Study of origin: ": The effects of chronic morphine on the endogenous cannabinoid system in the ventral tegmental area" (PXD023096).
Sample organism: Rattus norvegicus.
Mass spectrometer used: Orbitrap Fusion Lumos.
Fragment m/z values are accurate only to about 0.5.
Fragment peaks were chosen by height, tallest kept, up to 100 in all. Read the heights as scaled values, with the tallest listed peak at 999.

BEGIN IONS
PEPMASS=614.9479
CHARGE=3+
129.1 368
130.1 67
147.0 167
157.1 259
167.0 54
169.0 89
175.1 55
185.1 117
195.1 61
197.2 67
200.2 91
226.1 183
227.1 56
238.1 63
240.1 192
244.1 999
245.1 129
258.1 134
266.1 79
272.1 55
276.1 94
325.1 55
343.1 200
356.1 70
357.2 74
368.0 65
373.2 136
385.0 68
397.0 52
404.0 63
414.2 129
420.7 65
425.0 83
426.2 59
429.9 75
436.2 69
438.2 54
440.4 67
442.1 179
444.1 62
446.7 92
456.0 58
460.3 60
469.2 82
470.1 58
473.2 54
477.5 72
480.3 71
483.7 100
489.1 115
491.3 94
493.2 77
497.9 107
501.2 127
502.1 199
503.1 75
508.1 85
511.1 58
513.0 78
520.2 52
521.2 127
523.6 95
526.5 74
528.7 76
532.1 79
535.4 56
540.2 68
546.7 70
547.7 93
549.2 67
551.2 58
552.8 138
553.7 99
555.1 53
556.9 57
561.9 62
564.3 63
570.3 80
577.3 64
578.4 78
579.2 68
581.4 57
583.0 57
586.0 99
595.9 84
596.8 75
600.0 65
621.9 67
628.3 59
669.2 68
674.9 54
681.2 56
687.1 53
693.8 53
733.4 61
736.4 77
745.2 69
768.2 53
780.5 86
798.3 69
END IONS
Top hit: SPAEAKS(+79.97)PVEVKS(+79.97)PEK, 55%; alternatively S(+79.97)PAEAKSPVEVKS(+79.97)PEK, 35%; alternatively S(+79.97)PAEAKS(+79.97)PVEVKSPEK, 5%
From protein: Neurofilament heavy polypeptide (Nefh, P16884)
Position in protein: 750-765
Species: Rattus norvegicus
Precursor neutral mass: 1841.822 Da
Peaks accounted for for the leading candidate: 129.1 -> y1-H2O | 147.0 -> y1 | 157.1 -> a2 | 185.1 -> b2 | 258.1 -> y2-H2O | 276.1 -> y2 | 373.2 -> y3 | 425.0 -> b8++ or b9-H3PO4++ | 442.1 -> y4-H3PO4 | 540.2 -> y4 | 570.3 -> y5-H3PO4 | 586.0 -> y15+++ | 798.3 -> y7-H3PO4